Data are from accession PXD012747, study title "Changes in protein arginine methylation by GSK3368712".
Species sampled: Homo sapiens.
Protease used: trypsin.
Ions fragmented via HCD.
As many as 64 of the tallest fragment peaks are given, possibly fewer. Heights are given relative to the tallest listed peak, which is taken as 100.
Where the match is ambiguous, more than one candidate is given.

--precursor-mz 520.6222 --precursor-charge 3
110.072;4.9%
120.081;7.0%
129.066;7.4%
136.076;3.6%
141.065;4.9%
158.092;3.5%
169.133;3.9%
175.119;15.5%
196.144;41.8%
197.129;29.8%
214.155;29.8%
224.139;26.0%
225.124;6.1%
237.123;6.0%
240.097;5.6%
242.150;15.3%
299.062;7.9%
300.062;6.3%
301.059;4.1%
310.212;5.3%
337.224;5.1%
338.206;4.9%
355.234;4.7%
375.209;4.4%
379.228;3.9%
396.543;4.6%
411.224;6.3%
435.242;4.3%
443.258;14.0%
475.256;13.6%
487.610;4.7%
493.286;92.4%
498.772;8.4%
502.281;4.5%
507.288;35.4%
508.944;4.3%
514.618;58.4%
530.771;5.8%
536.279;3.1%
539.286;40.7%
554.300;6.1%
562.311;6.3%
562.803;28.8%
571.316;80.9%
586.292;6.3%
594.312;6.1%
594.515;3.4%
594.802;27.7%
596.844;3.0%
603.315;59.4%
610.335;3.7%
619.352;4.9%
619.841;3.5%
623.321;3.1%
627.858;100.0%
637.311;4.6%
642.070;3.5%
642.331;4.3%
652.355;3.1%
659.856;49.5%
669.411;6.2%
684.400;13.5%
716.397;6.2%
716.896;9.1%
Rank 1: QLIQQQR[+28.0313]AMLM[+15.9949]R, 0.70 or QLIQQQR[+28.0313]AM[+15.9949]LMR, 0.15
Localization is not certain.
Observed mass: 1558.845 Da
Explained peaks (top candidate):
110.072;4.9% (unknown)
120.081;7.0% (unknown)
129.066;7.4% (unknown)
136.076;3.6% (unknown)
141.065;4.9% (unknown)
158.092;3.5% (y1-NH3)
169.133;3.9% (unknown)
175.119;15.5% (y1)
196.144;41.8% (unknown)
197.129;29.8% (unknown)
214.155;29.8% (a2)
224.139;26.0% (b2-H2O)
225.124;6.1% (b2-NH3)
237.123;6.0% (unknown)
240.097;5.6% (unknown)
242.150;15.3% (b2)
299.062;7.9% (unknown)
300.062;6.3% (unknown)
301.059;4.1% (unknown)
310.212;5.3% (unknown)
337.224;5.1% (b3-H2O)
338.206;4.9% (b3-NH3)
355.234;4.7% (b3)
375.209;4.4% (unknown)
379.228;3.9% (y6-CH4SO(2+))
396.543;4.6% (unknown)
411.224;6.3% (y6(2+))
435.242;4.3% (y3)
443.258;14.0% (y7-CH4SO(2+))
475.256;13.6% (y7(2+))
487.610;4.7% (unknown)
493.286;92.4% (unknown)
498.772;8.4% (unknown)
502.281;4.5% (y4-CH4SO)
507.288;35.4% (y8-CH4SO(2+))
508.944;4.3% (unknown)
514.618;58.4% (parent-H2O(3+))
530.771;5.8% (y8-NH3(2+))
536.279;3.1% (unknown)
539.286;40.7% (y8(2+))
554.300;6.1% (unknown)
562.311;6.3% (unknown)
562.803;28.8% (unknown)
571.316;80.9% (y9-CH4SO(2+))
586.292;6.3% (unknown)
594.312;6.1% (unknown)
594.515;3.4% (unknown)
594.802;27.7% (y9-NH3(2+))
596.844;3.0% (unknown)
603.315;59.4% (y9(2+))
610.335;3.7% (unknown)
619.352;4.9% (unknown)
619.841;3.5% (unknown)
623.321;3.1% (unknown)
627.858;100.0% (y10-CH4SO(2+))
637.311;4.6% (y5)
642.070;3.5% (unknown)
642.331;4.3% (unknown)
652.355;3.1% (unknown)
659.856;49.5% (y10(2+))
669.411;6.2% (unknown)
684.400;13.5% (y11-CH4SO(2+))
716.397;6.2% (y11(2+))
716.896;9.1% (y11(2+) 13C)